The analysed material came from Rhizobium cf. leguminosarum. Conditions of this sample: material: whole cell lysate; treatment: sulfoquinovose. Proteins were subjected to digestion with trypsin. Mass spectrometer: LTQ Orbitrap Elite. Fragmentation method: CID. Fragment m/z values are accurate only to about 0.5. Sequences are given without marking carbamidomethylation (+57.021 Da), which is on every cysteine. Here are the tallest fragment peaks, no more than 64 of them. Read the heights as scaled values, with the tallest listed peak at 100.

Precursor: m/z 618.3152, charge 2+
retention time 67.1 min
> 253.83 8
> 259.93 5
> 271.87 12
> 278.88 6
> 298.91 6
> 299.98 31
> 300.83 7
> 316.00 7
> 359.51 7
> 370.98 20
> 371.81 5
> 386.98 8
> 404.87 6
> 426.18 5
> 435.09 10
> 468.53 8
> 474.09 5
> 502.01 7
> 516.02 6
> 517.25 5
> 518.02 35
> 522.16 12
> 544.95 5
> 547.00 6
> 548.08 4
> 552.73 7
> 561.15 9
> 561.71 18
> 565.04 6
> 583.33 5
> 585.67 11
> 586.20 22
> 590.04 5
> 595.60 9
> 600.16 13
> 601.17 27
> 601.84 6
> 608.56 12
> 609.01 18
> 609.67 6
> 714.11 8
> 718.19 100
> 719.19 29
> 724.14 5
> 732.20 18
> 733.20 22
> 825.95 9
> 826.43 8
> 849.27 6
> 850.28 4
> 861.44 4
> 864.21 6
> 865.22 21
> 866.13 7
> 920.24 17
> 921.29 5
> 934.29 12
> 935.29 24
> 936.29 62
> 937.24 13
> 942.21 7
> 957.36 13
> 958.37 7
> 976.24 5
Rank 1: IWAM[Oxidation]PVSRPY
Reliability: 99%
Modified residues: oxidation on M4
Chemical formula: C58H86N14O14S
Monoisotopic mass: 1234.6169 Da
Error: -0.8 ppm
Backbone bonds with an ion: 7 of 9
Neutral mass: 1234.616 Da
Residues the ladder does not order: P5-V6, P9-Y10
Annotated peaks:
> 253.83 8 <none>
> 259.93 5 <none>
> 271.87 12 <a(2)>
> 278.88 6 <y(2)>
> 298.91 6 <none>
> 299.98 31 <b(2)>
> 300.83 7 <none>
> 316.00 7 <none>
> 359.51 7 <y(6)^2+>
> 370.98 20 <b(3)>
> 371.81 5 <b(3) isotope>
> 386.98 8 <none>
> 404.87 6 <none>
> 426.18 5 <none>
> 435.09 10 <y(3)>
> 468.53 8 <y(8)^2+>
> 474.09 5 <none>
> 502.01 7 <none>
> 516.02 6 <none>
> 517.25 5 <none>
> 518.02 35 <b(4)>
> 522.16 12 <y(4)>
> 544.95 5 <none>
> 547.00 6 <none>
> 548.08 4 <none>
> 552.73 7 <none>
> 561.15 9 <none>
> 561.71 18 <y(9)^2+>
> 565.04 6 <none>
> 583.33 5 <none>
> 585.67 11 <none>
> 586.20 22 <none>
> 590.04 5 <none>
> 595.60 9 <none>
> 600.16 13 <none>
> 601.17 27 <none>
> 601.84 6 <none>
> 608.56 12 <none>
> 609.01 18 <parent-H2O^2+>
> 609.67 6 <none>
> 714.11 8 <b(6)>
> 718.19 100 <y(6)>
> 719.19 29 <y(6) isotope>
> 724.14 5 <none>
> 732.20 18 <none>
> 733.20 22 <none>
> 825.95 9 <none>
> 826.43 8 <none>
> 849.27 6 <none>
> 850.28 4 <none>
> 861.44 4 <none>
> 864.21 6 <none>
> 865.22 21 <y(7)>
> 866.13 7 <y(7) isotope>
> 920.24 17 <none>
> 921.29 5 <none>
> 934.29 12 <none>
> 935.29 24 <none>
> 936.29 62 <y(8)>
> 937.24 13 <y(8) isotope>
> 942.21 7 <none>
> 957.36 13 <b(8)>
> 958.37 7 <b(8) isotope>
> 976.24 5 <none>